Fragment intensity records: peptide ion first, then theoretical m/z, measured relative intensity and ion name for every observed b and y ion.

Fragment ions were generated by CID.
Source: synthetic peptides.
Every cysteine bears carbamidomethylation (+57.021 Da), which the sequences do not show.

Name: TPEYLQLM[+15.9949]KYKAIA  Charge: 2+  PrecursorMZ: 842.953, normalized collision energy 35
> [274.176, 0.007] (y3)
> [328.150, 0.022] (b3)
> [402.271, 0.016] (y4)
> [477.278, 0.003] (y8++)
> [491.214, 0.029] (b4)
> [541.307, 0.040] (y9++)
> [565.334, 0.021] (y5)
> [604.298, 0.065] (b5)
> [642.321, 0.037] (b10++)
> [679.381, 0.030] (y11++)
> [693.429, 0.048] (y6)
> [706.368, 0.108] (b11++)
> [732.356, 0.093] (b6)
> [741.887, 0.388] (b12++)
> [792.429, 0.030] (y13++)
> [798.429, 1.000] (b13++)
> [845.440, 0.009] (b7)
> [953.549, 0.038] (y8)
> [992.476, 0.066] (b8)
> [1081.607, 0.022] (y9)
> [1120.571, 0.029] (b9)
> [1194.692, 0.019] (y10)
> [1283.634, 0.039] (b10)
> [1357.755, 0.005] (y11)
> [1411.729, 0.010] (b11)
> [1482.766, 0.004] (b12)
> [1486.797, 0.001] (y12)

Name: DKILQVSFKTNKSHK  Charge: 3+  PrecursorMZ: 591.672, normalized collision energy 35
> [179.110, 0.001] (b3++)
> [186.106, 0.001] (y3++)
> [235.652, 0.004] (b4++)
> [244.129, 0.106] (b2)
> [250.153, 0.003] (y4++)
> [284.172, 0.018] (y2)
> [307.174, 0.006] (y5++)
> [349.216, 0.023] (b6++)
> [357.213, 0.152] (b3)
> [371.204, 0.029] (y3)
> [466.266, 0.018] (b8++)
> [470.297, 0.082] (b4)
> [495.280, 0.043] (y8++)
> [499.299, 0.062] (y4)
> [530.313, 0.070] (b9++)
> [538.796, 0.117] (y9++)
> [580.837, 0.239] (b10++)
> [588.330, 0.001] (y10++)
> [598.356, 0.010] (b5)
> [613.342, 0.029] (y5)
> [637.859, 0.045] (b11++)
> [652.359, 0.153] (y11++)
> [697.424, 0.062] (b6)
> [701.906, 0.111] (b12++)
> [708.902, 0.795] (y12++)
> [714.389, 0.083] (y6)
> [745.422, 0.039] (b13++)
> [765.444, 1.000] (y13++)
> [784.456, 0.022] (b7)
> [813.952, 0.181] (b14++)
> [829.491, 0.012] (y14++)
> [842.484, 0.032] (y7)
> [931.525, 0.028] (b8)
> [989.553, 0.005] (y8)
> [1059.620, 0.013] (b9)
> [1076.585, 0.017] (y9)
> [1160.667, 0.006] (b10)
> [1175.653, 0.005] (y10)
> [1303.712, 0.001] (y11)
> [1402.805, 0.001] (b12)

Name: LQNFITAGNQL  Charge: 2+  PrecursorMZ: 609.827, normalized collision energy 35
> [242.150, 0.050] (b2)
> [260.160, 0.051] (y2)
> [356.193, 0.059] (b3)
> [374.203, 0.081] (y3)
> [431.225, 0.373] (y4)
> [502.262, 0.520] (y5)
> [503.261, 0.390] (b4)
> [603.310, 1.000] (y6)
> [616.345, 0.344] (b5)
> [716.394, 0.255] (y7)
> [717.393, 0.421] (b6)
> [788.430, 0.345] (b7)
> [845.452, 0.072] (b8)
> [863.462, 0.068] (y8)
> [959.495, 0.056] (b9)
> [977.505, 0.098] (y9)
> [1087.553, 0.043] (b10)
> [1105.564, 0.002] (y10)

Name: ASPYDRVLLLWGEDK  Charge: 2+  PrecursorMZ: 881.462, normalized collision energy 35
> [262.140, 0.084] (y2)
> [391.182, 0.023] (y3)
> [395.198, 0.011] (b7++)
> [419.193, 0.005] (b4)
> [448.204, 0.367] (y4)
> [487.271, 0.006] (y8++)
> [508.282, 0.007] (b9++)
> [534.219, 0.027] (b5)
> [536.805, 0.005] (y9++)
> [564.824, 0.030] (b10++)
> [614.856, 0.267] (y10++)
> [634.283, 0.659] (y5)
> [657.864, 0.066] (b11++)
> [672.370, 0.029] (y11++)
> [686.375, 0.038] (b12++)
> [690.321, 0.106] (b6)
> [747.367, 0.478] (y6)
> [750.896, 0.102] (b13++)
> [753.901, 0.042] (y12++)
> [789.389, 0.106] (b7)
> [802.428, 0.683] (y13++)
> [808.409, 0.056] (b14++)
> [845.944, 0.107] (y14++)
> [860.451, 0.427] (y7)
> [902.473, 0.297] (b8)
> [973.535, 0.136] (y8)
> [1015.557, 0.544] (b9)
> [1072.604, 0.084] (y9)
> [1128.641, 1.000] (b10)
> [1228.705, 0.254] (y10)
> [1314.720, 0.817] (b11)
> [1343.732, 0.044] (y11)
> [1371.742, 0.126] (b12)
> [1500.785, 0.359] (b13)
> [1506.795, 0.015] (y12)
> [1603.848, 0.024] (y13)
> [1615.812, 0.290] (b14)

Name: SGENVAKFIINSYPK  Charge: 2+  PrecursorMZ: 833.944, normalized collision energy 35
> [244.166, 0.241] (y2)
> [274.103, 0.034] (b3)
> [388.146, 0.089] (b4)
> [407.229, 0.148] (y3)
> [417.211, 0.010] (b8++)
> [487.215, 0.297] (b5)
> [494.261, 0.096] (y4)
> [530.295, 0.126] (b10++)
> [555.321, 0.029] (y9++)
> [558.252, 0.169] (b6)
> [587.317, 0.065] (b11++)
> [608.304, 0.307] (y5)
> [640.374, 0.074] (y11++)
> [686.347, 0.141] (b7)
> [697.396, 0.592] (y12++)
> [712.364, 0.027] (b13++)
> [721.388, 0.486] (y6)
> [761.917, 0.243] (y13++)
> [790.428, 0.159] (y14++)
> [946.499, 0.305] (b9)
> [981.540, 1.000] (y8)
> [1059.583, 0.214] (b10)
> [1109.635, 0.593] (y9)
> [1173.626, 0.125] (b11)
> [1180.672, 0.950] (y10)
> [1260.658, 0.100] (b12)
> [1279.741, 0.095] (y11)
> [1393.784, 0.033] (y12)
> [1423.722, 0.535] (b13)
> [1520.774, 0.009] (b14)
> [1522.826, 0.025] (y13)

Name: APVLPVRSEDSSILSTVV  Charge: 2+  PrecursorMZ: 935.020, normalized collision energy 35
> [268.166, 0.008] (b3)
> [318.202, 0.016] (y3)
> [381.250, 0.060] (b4)
> [405.234, 0.034] (y4)
> [475.277, 0.005] (b9++)
> [478.302, 0.016] (b5)
> [518.318, 0.059] (y5)
> [576.306, 0.027] (b11++)
> [577.371, 0.041] (b6)
> [619.822, 0.082] (b12++)
> [631.403, 0.119] (y6)
> [646.838, 0.013] (y12++)
> [676.364, 0.231] (b13++)
> [696.372, 0.055] (y13++)
> [732.906, 0.637] (b14++)
> [733.472, 0.386] (b7)
> [776.422, 0.264] (b15++)
> [801.441, 0.106] (y15++)
> [805.467, 0.084] (y8)
> [820.504, 0.109] (b8)
> [826.946, 0.399] (b16++)
> [876.481, 1.000] (b17++)
> [899.501, 0.091] (y17++)
> [920.494, 0.071] (y9)
> [949.547, 0.081] (b9)
> [1049.536, 0.023] (y10)
> [1064.573, 0.229] (b10)
> [1136.568, 0.013] (y11)
> [1151.605, 0.090] (b11)
> [1238.638, 0.104] (b12)
> [1292.669, 0.032] (y12)
> [1351.722, 0.393] (b13)
> [1391.738, 0.032] (y13)
> [1464.806, 0.322] (b14)
> [1488.790, 0.222] (y14)
> [1551.838, 0.075] (b15)
> [1601.875, 0.037] (y15)
> [1652.885, 0.007] (b16)
> [1700.943, 0.010] (y16)
> [1797.996, 0.006] (y17)

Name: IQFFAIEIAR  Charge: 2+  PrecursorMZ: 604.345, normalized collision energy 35
> [175.119, 0.007] (y1)
> [242.150, 0.270] (b2)
> [246.156, 0.030] (y2)
> [301.187, 0.002] (y5++)
> [359.240, 0.074] (y3)
> [389.218, 0.125] (b3)
> [410.240, 0.001] (y7++)
> [483.774, 0.012] (y8++)
> [488.283, 0.159] (y4)
> [536.287, 0.051] (b4)
> [547.803, 0.081] (y9++)
> [601.367, 0.003] (y5)
> [607.324, 0.001] (b5)
> [672.404, 0.175] (y6)
> [720.408, 0.068] (b6)
> [819.472, 0.288] (y7)
> [849.451, 0.037] (b7)
> [962.535, 0.031] (b8)
> [966.541, 1.000] (y8)
> [1033.572, 0.023] (b9)
> [1094.599, 0.008] (y9)

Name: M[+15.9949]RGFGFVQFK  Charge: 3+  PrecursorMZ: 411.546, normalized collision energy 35
> [147.113, 0.016] (y1)
> [211.624, 0.018] (y3++)
> [254.620, 0.020] (b4++)
> [261.158, 0.300] (y4++)
> [283.131, 0.132] (b5++)
> [294.181, 0.085] (y2)
> [304.144, 0.016] (b2)
> [334.692, 0.457] (y5++)
> [356.665, 0.841] (b6++)
> [361.165, 0.019] (b3)
> [363.203, 0.232] (y6++)
> [406.200, 0.176] (b7++)
> [422.240, 0.470] (y3)
> [465.248, 0.011] (y8++)
> [470.229, 0.126] (b8++)
> [508.234, 0.224] (b4)
> [521.308, 1.000] (y4)
> [543.763, 0.045] (b9++)
> [565.255, 0.281] (b5)
> [668.377, 0.102] (y5)
> [712.324, 0.299] (b6)
> [725.398, 0.082] (y6)
> [811.392, 0.013] (b7)
> [939.451, 0.002] (b8)

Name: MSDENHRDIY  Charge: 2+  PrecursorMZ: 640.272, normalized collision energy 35
> [182.081, 0.003] (y1)
> [219.080, 0.013] (b2)
> [295.165, 0.024] (y2)
> [334.107, 0.035] (b3)
> [352.180, 0.007] (y5++)
> [357.629, 0.006] (b6++)
> [435.680, 0.025] (b7++)
> [463.149, 0.025] (b4)
> [473.723, 0.054] (y7++)
> [493.193, 1.000] (b8++)
> [549.735, 0.931] (b9++)
> [566.293, 0.215] (y4)
> [574.752, 0.192] (y9++)
> [577.192, 0.017] (b5)
> [703.352, 0.135] (y5)
> [714.251, 0.058] (b6)
> [817.395, 0.109] (y6)
> [870.352, 0.043] (b7)
> [946.438, 0.049] (y7)
> [985.379, 0.081] (b8)
> [1061.465, 0.044] (y8)
> [1098.463, 0.014] (b9)
> [1148.497, 0.037] (y9)

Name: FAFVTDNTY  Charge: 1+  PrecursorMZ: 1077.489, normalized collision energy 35
> [366.181, 0.063] (b3)
> [397.172, 0.021] (y3)
> [465.250, 0.108] (b4)
> [512.199, 0.008] (y4)
> [566.297, 0.155] (b5)
> [613.246, 0.311] (y5)
> [681.324, 0.363] (b6)
> [712.315, 0.219] (y6)
> [795.367, 0.298] (b7)
> [859.383, 0.314] (y7)
> [896.415, 1.000] (b8)
> [930.420, 0.006] (y8)

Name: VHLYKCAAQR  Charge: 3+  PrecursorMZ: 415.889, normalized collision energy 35
> [152.092, 0.005] (y2++)
> [175.119, 0.051] (y1)
> [223.130, 0.008] (y4++)
> [237.135, 0.405] (b2)
> [257.145, 0.002] (b4++)
> [303.145, 0.131] (y5++)
> [303.178, 0.131] (y2)
> [321.192, 0.049] (b5++)
> [350.219, 0.183] (b3)
> [367.192, 0.162] (y6++)
> [374.215, 0.181] (y3)
> [401.207, 0.238] (b6++)
> [436.726, 0.092] (b7++)
> [445.252, 0.182] (y4)
> [448.724, 0.410] (y7++)
> [472.245, 0.044] (b8++)
> [505.266, 1.000] (y8++)
> [513.282, 0.046] (b4)
> [536.274, 0.075] (b9++)
> [573.795, 0.159] (y9++)
> [605.282, 0.097] (y5)
> [641.377, 0.048] (b5)
> [733.377, 0.019] (y6)
> [896.441, 0.002] (y7)
> [943.482, 0.002] (b8)

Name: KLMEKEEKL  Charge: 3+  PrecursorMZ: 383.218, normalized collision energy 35
> [132.102, 0.044] (y1)
> [187.117, 0.001] (b3++)
> [195.123, 0.009] (y3++)
> [242.186, 0.037] (b2)
> [251.638, 0.002] (b4++)
> [259.645, 0.019] (y4++)
> [260.197, 0.037] (y2)
> [315.686, 0.029] (b5++)
> [323.692, 0.103] (y5++)
> [373.227, 0.015] (b3)
> [380.207, 0.001] (b6++)
> [388.213, 0.021] (y6++)
> [389.239, 0.033] (y3)
> [444.728, 0.070] (b7++)
> [453.734, 0.286] (y7++)
> [502.269, 0.041] (b4)
> [510.276, 1.000] (y8++)
> [518.282, 0.258] (y4)
> [630.364, 0.024] (b5)
> [646.377, 0.019] (y5)
> [759.407, 0.006] (b6)
> [775.420, 0.041] (y6)
> [888.450, 0.015] (b7)
> [906.460, 0.016] (y7)